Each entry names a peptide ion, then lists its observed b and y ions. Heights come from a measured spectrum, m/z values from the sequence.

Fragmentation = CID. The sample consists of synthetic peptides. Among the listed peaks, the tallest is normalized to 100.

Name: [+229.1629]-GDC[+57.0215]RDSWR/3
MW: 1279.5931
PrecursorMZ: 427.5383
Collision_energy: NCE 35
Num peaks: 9
175.119 3 y1
360.183 2 y5++
402.219 51 b2
417.192 5 b5++
440.198 100 y6++
448.230 4 y3
553.748 4 b7++
562.249 6 b3
563.257 5 y4

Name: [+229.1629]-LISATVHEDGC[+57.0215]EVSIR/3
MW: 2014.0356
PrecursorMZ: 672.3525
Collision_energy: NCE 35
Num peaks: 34
288.203 2 y2
302.177 1 y5++
343.254 5 b1
375.235 3 y3
382.192 2 y6++
410.703 2 y7++
456.338 5 b2
468.216 4 y8++
474.303 12 y4
476.295 17 b7++
540.816 12 b8++
543.370 19 b3
598.330 28 b9++
601.267 37 y10++
603.346 11 y5
614.407 17 b4
626.840 13 b10++
650.801 100 y11++
701.325 6 y12++
706.856 10 b11++
715.455 19 b5
736.844 8 y13++
763.377 9 y6
771.377 22 b12++
780.360 3 y14++
814.524 24 b6
820.398 34 y7
836.902 8 y15++
864.427 6 b14++
920.969 9 b15++
935.425 22 y8
951.582 4 b7
1064.468 19 y9
1201.527 5 y10

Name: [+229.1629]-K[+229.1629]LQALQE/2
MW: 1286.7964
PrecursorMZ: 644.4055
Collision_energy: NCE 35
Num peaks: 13
276.119 3 y2
389.203 1 y3
450.308 61 b4++
460.240 2 y4
506.850 84 b5++
570.879 100 b6++
587.428 15 b1
588.299 6 y5
700.512 7 b2
701.383 3 y6
828.571 14 b3
899.608 14 b4
1012.692 24 b5

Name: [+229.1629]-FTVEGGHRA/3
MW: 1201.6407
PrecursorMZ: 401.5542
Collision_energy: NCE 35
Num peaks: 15
192.111 11 y3++
220.622 11 y4++
246.156 17 y2
249.133 56 y5++
313.654 22 y6++
363.188 83 y7++
377.239 28 b1
383.215 100 y3
440.236 17 y4
478.286 50 b2
479.253 28 b7++
497.258 94 y5
577.355 78 b3
626.300 28 y6
706.397 17 b4

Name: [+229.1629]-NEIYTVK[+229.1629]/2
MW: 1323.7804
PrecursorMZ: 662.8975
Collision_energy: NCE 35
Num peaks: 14
344.213 27 b1
370.231 9 y4++
376.276 61 y1
473.256 100 b2
475.344 33 y2
491.295 3 y6++
576.392 48 y3
586.340 79 b3
739.455 91 y4
749.403 39 b4
850.451 27 b5
852.539 64 y5
949.519 21 b6
981.582 21 y6

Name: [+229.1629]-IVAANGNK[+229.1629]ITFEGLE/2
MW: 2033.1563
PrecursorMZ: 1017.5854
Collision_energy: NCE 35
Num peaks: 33
343.254 15 b1
442.323 16 b2
447.209 1 y4
513.360 18 b3
584.397 10 b4
594.277 1 y5
613.885 22 b8++
668.869 2 y10++
670.427 18 b9++
695.325 5 y6
698.440 19 b5
720.951 24 b10++
755.461 6 b6
761.409 2 y12++
794.485 34 b11++
796.928 1 y13++
808.409 5 y7
846.462 5 y14++
859.006 78 b12++
869.504 8 b7
887.517 100 b13++
944.059 86 b14++
1165.667 6 y8
1226.762 10 b8
1279.710 5 y9
1336.731 12 y10
1339.846 10 b9
1440.894 5 b10
1450.774 12 y11
1521.811 10 y12
1587.962 1 b11
1592.848 12 y13
1691.917 12 y14

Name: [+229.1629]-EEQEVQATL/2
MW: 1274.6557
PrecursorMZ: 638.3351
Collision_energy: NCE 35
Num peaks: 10
233.150 40 y2
304.187 30 y3
432.245 70 y4
488.255 20 b2
531.314 10 y5
616.314 80 b3
745.357 20 b4
844.425 100 b5
972.484 80 b6
1043.521 100 b7

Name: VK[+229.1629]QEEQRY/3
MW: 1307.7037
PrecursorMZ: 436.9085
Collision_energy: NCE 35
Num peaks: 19
182.081 9 y1
229.170 9 b2++
293.200 49 b3++
298.145 2 y4++
338.182 19 y2
357.721 52 b4++
362.667 23 y5++
422.242 67 b5++
426.696 69 y6++
457.334 100 b2
466.241 28 y3
486.272 9 b6++
564.322 15 b7++
585.392 11 b3
595.283 48 y4
605.325 27 y7++
714.435 1 b4
724.326 27 y5
852.385 3 y6

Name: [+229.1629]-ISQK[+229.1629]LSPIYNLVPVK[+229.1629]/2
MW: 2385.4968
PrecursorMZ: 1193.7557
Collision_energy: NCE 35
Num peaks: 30
376.276 15 y1
475.344 2 y2
558.345 3 b3
572.397 100 y3
663.431 7 b8++
671.465 11 y4
744.963 6 b9++
784.549 4 y5
801.985 41 b10++
858.527 35 b11++
898.592 5 y6
908.061 29 b12++
915.087 3 y12++
915.603 14 b4
979.116 2 y13++
1006.121 2 b14++
1022.632 7 y14++
1028.687 17 b5
1061.656 7 y7
1115.719 31 b6
1174.740 1 y8
1212.772 1 b7
1271.792 12 y9
1325.856 10 b8
1358.824 10 y10
1471.909 5 y11
1488.919 7 b9
1602.962 8 b10
1716.046 22 b11
1815.114 80 b12

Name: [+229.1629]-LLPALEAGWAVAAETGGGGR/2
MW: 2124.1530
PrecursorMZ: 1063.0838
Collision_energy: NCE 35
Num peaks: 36
343.254 25 b1
346.183 2 y4
456.338 35 b2
473.241 3 y11++
504.252 9 y6
553.391 3 b3
624.428 11 b4
633.295 6 y7
704.332 9 y8
737.512 10 b5
751.373 2 y16++
775.369 13 y9
786.892 2 y17++
835.418 5 y18++
866.555 20 b6
874.438 14 y10
891.960 6 y19++
937.592 18 b7
945.475 16 y11
994.613 14 b8
1131.554 9 y12
1180.693 8 b9
1188.576 16 y13
1251.730 9 b10
1259.613 20 y14
1350.798 13 b11
1388.655 20 y15
1421.835 5 b12
1492.873 6 b13
1501.739 9 y16
1572.776 4 y17
1621.915 8 b14
1669.829 100 y18
1722.963 3 b15
1782.913 16 y19
1951.049 2 b19

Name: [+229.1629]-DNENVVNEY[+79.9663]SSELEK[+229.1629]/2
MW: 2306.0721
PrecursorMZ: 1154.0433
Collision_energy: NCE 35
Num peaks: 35
345.197 24 b1
376.276 45 y1
459.240 14 b2
505.318 25 y2
582.773 1 y7++
588.283 36 b3
618.402 46 y3
702.326 68 b4
704.316 6 y9++
747.445 16 y4
753.850 3 y10++
801.394 90 b5
803.384 9 y11++
834.477 26 y5
860.406 4 y12++
900.462 100 b6
921.509 47 y6
924.927 2 y13++
981.948 5 y14++
1014.505 49 b7
1143.548 14 b8
1164.539 25 y7
1293.581 9 y8
1386.578 10 b9
1407.624 73 y9
1473.610 8 b10
1506.693 58 y10
1560.642 3 b11
1605.761 16 y11
1689.684 14 b12
1719.804 20 y12
1802.768 8 b13
1848.847 4 y13
1931.811 22 b14
1962.890 20 y14

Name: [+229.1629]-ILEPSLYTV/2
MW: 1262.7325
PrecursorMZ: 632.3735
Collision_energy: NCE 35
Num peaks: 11
219.134 31 y2
343.254 4 b1
382.197 19 y3
456.338 4 b2
582.313 8 y5
585.381 31 b3
679.366 27 y6
769.466 8 b5
882.550 62 b6
921.493 8 y8
1045.613 100 b7

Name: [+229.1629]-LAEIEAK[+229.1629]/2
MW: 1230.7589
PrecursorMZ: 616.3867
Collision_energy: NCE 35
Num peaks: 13
343.254 55 b1
345.223 2 y4++
376.276 37 y1
414.291 36 b2
447.313 88 y2
543.334 100 b3
576.355 60 y3
656.418 34 b4
689.440 71 y4
785.461 69 b5
818.482 46 y5
856.498 19 b6
889.519 93 y6

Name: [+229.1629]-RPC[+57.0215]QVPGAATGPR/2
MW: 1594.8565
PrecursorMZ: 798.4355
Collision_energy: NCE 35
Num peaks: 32
272.172 2 y2
329.193 1 y3
386.271 21 b1
413.233 2 y9++
430.241 4 y4
477.262 2 y10++
483.324 2 b2
484.271 1 b6++
501.278 4 y5
512.782 3 b7++
548.300 7 b8++
557.277 2 y11++
572.315 4 y6
583.819 6 b9++
605.803 4 y12++
634.343 7 b10++
643.355 2 b3
662.853 10 b11++
711.380 10 b12++
726.389 26 y8
771.413 16 b4
825.458 12 y9
870.482 16 b5
953.516 5 y10
967.534 2 b6
1024.556 2 b7
1095.593 5 b8
1166.630 9 b9
1210.600 100 y12
1267.678 8 b10
1324.699 10 b11
1421.752 7 b12